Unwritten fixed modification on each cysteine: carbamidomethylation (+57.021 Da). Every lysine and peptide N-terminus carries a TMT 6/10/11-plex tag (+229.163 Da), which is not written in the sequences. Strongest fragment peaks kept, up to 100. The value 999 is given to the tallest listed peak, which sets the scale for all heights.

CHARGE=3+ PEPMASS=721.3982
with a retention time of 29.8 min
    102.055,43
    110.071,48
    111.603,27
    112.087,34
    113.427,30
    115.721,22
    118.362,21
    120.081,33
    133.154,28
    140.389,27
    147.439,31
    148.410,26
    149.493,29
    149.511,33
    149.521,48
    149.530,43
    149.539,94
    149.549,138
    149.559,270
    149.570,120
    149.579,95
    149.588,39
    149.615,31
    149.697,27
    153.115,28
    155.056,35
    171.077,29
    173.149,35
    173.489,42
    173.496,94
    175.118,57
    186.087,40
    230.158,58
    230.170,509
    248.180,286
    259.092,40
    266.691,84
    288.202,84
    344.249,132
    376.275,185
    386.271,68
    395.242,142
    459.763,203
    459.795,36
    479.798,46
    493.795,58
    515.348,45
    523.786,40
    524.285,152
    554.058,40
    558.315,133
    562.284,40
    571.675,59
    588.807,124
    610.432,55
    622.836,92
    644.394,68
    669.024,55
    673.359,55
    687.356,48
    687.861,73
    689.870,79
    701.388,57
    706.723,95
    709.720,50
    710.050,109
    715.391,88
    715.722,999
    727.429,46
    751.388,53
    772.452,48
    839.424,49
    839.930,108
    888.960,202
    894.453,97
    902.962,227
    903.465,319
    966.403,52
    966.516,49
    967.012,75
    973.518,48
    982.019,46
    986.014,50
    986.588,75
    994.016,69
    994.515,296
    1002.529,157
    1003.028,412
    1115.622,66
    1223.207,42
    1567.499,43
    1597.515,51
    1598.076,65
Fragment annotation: [(376.28, "y1 +K"), (266.69, "y2++ +R"), (395.24, "y4++ +QE"), (459.76, "y5++ +E"), (524.29, "y6++ +E"), (588.81, "y7++ +E"), (839.42, "y12++"), (888.96, "y13++ +V"), (386.27, "b1 +R"), (986.59, "b7"), (493.80, "b7++"), (1115.62, "b8 +E"), (558.32, "b8++"), (622.84, "b9++ +E"), (687.36, "b10++ +E"), (751.39, "b11++ +Q"), (515.35, "y2-NH3"), (644.39, "y3-NH3"), (772.45, "y4-NH3"), (727.43, "b5-NH3"), (715.39, "parent-H2O+++"), (715.72, "parent-NH3+++"), (102.06, "imm. E"), (112.09, "imm. R-NH3"), (230.17, "whole tag"), (687.86, "b10++ isotope")]
Putative IDs:
* RVSTALEEEEQERK (very high)
Formula: C85[13C]8H158N24[15N]2O32; Theoretical neutral mass: 2161.1745 Da; Backbone bonds with an ion: 9 of 13; Neutral mass: 2161.173 Da; Residues whose order the peaks leave open: S3-E7

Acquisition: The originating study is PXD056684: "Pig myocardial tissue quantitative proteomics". Sampled organism(s): Sus scrofa domesticus. Experimental condition: strain: Large White; material: myocardial tissue. Cleavage enzyme: trypsin. The measurements used Orbitrap Fusion as the mass spectrometer and HCD for fragmentation.